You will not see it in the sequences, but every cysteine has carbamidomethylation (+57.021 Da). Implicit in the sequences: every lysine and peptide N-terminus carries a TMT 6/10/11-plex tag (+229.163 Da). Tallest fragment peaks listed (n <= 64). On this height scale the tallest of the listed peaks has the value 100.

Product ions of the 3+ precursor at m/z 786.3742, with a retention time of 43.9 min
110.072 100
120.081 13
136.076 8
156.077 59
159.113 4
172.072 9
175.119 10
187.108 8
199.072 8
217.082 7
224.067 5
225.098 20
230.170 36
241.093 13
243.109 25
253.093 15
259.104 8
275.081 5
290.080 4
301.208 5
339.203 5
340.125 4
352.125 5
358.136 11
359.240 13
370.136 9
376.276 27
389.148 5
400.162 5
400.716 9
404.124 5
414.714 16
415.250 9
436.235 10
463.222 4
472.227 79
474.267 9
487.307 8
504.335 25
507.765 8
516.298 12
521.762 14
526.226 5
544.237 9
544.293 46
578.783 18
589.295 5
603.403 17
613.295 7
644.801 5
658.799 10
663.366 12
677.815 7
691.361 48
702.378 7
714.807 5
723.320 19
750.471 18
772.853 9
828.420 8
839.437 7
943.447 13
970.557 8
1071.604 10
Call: ANEFHDVNCEVVAVSVDSH, firm, 99%
Molecular formula: C97[13C]4H154N27[15N]O35S; Error: +2.2 ppm; Explained intensity: 70%; Observed mass: 2356.101 Da; Specificity: one end was not made by the enzyme; Stretches of unproven order: V12-V14, S15-V16
Interpreted peaks: 156.08 -> y1; 243.11 -> y2; 358.14 -> y3; 544.24 -> y5; 301.21 -> b1; 415.25 -> b2; 544.29 -> b3; 691.36 -> b4; 828.42 -> b5; 414.71 -> b5++; 943.45 -> b6; 472.23 -> b6++; 521.76 -> b7++; 578.78 -> b8++; 658.80 -> b9++; 723.32 -> b10++; 772.85 -> b11++; 225.10 -> y2-H2O; 340.13 -> y3-H2O; 526.23 -> y5-H2O; 463.22 -> b6-H2O++; 714.81 -> b10-NH3++; 516.30 -> a3; 663.37 -> a4; 159.11 -> int. VS-CO; 187.11 -> int. VS; 253.09 -> int. HD; 275.08 -> int. NC; 290.08 -> int. CE; 389.15 -> int. CEV; 400.16 -> int. FHD; 404.12 -> int. NCE; 110.07 -> imm(H); 120.08 -> imm(F); 230.17 -> intact tag

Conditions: Sample organism: Mus musculus. Recorded for this sample: strain: C57BL/6 background; material: tibialis anterior muscle; health: mixed: healthy and Duchenne muscular dystrophy models; time: 16 weeks of age; multiplexed genotypes: wild type, mdx, mdx52 (3 mice each); fraction: IEF fraction 26. The digestion used trypsin. Acquired on Q Exactive with HCD.